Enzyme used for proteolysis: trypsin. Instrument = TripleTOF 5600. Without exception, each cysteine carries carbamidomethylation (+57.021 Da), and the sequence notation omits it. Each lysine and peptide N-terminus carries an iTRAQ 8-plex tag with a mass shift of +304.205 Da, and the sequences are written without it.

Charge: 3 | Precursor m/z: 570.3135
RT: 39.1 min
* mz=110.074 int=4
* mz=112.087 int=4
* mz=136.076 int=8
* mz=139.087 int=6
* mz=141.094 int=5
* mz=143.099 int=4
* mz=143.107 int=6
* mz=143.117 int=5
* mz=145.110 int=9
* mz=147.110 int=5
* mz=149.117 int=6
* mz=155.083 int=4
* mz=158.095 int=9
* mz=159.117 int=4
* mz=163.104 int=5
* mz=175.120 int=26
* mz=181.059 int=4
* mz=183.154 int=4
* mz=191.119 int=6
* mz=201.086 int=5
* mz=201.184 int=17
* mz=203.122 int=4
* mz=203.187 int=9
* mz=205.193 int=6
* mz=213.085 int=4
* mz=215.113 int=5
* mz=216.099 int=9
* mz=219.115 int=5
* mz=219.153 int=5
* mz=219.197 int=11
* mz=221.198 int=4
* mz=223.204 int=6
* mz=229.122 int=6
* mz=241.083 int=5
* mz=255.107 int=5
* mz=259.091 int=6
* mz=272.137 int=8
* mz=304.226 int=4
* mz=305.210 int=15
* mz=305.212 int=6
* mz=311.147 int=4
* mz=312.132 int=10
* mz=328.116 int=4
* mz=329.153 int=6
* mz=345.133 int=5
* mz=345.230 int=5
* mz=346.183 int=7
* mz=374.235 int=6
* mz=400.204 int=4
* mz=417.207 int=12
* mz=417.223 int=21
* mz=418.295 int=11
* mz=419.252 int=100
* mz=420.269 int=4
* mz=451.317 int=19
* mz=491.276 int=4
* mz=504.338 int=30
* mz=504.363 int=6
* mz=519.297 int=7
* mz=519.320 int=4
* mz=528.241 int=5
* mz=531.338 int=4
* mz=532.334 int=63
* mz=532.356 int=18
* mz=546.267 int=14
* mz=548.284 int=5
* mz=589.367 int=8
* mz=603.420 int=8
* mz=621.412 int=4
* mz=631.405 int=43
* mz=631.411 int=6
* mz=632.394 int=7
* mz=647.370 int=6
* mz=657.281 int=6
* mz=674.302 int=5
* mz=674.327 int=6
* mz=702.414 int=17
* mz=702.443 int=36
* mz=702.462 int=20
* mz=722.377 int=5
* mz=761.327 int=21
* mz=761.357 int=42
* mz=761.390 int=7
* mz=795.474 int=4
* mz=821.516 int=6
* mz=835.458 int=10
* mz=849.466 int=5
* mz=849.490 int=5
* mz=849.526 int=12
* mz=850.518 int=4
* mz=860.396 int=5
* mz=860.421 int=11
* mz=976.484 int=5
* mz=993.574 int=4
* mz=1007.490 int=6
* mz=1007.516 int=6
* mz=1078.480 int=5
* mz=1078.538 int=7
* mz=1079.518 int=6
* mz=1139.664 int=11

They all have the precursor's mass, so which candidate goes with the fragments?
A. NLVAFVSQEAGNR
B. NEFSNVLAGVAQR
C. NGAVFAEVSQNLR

Selected: A, NLVAFVSQEAGNR.

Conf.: 99%
Peak labels:
| m/z | ion |
|---|---|
| 112.087 | Imm-R-NH3 |
| 158.095 | y_1-NH3 |
| 175.120 | y_1 |
| 191.119 | AF-CO internal |
| 201.086 | EA internal |
| 216.099 | SQ internal |
| 219.115 | AF internal |
| 272.137 | y_2-NH3 |
| 305.212 | intact tag |
| 329.153 | y_3-NH3 |
| 346.183 | y_3 |
| 417.223 | y_4 |
| 419.252 | b_1 |
| 504.338 | a_2 |
| 532.334 | b_2 |
| 546.267 | y_5 |
| 603.420 | a_3 |
| 631.411 | b_3 |
| 674.327 | y_6 |
| 702.443 | b_4 |
| 761.357 | y_7 |
| 849.526 | b_5 |
| 860.421 | y_8 |
| 1007.490 | y_9 |
| 1078.538 | y_10 |